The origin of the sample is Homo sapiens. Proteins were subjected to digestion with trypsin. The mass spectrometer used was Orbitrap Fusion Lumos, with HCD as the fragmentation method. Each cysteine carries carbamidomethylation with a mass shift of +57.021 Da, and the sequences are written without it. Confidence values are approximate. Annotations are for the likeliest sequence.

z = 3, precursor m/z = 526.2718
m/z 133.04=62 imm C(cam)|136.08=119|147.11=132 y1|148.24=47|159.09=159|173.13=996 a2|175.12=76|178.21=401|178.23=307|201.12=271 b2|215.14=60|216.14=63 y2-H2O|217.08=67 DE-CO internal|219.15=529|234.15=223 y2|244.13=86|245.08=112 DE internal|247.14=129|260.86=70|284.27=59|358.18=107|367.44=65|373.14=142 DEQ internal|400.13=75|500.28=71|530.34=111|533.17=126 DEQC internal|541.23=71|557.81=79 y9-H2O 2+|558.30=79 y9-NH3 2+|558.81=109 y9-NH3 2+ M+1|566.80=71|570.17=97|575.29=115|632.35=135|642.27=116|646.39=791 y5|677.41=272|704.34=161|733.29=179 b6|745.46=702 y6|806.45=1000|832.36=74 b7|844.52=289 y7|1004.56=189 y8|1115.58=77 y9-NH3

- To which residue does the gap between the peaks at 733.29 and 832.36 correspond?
  The difference is 99.07, which corresponds to valine (V), residue mass 99.07.

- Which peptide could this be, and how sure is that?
  1) SLDEQCVVGK(+114.04)ISK - 0.99